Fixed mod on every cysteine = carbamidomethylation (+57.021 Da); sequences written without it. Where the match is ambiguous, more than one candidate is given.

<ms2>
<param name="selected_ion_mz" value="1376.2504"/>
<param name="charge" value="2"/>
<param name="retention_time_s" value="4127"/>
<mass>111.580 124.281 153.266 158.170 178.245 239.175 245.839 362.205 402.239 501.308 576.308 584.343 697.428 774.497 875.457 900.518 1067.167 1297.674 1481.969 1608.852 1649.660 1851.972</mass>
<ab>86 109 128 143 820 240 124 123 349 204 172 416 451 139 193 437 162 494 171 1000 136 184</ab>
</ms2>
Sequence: (+26.02)-VIYVTINAATAPTLPLPDLADNSSLR (40%)
Observed mass: 2750.486 Da
Fragment assignments:
* 576.308 = y5
* 875.457 = y8
* 1297.674 = y12
* 1608.852 = y15
* 1851.972 = y18
* 239.175 = b2
* 402.239 = b3
* 501.308 = b4
* 900.518 = b8
* 584.343 = b5-H2O
* 697.428 = b6-H2O

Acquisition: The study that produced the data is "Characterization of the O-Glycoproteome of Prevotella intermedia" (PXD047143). The sample originates from Prevotella intermedia ATCC 25611 = DSM 20706. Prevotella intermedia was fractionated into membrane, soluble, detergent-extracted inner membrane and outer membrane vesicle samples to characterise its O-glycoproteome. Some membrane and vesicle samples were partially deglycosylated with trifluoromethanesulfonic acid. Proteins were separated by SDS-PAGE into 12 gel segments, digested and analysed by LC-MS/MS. Sample details: strain: ATCC 25611. Digest: trypsin. Acquisition instrument: Orbitrap Fusion Lumos.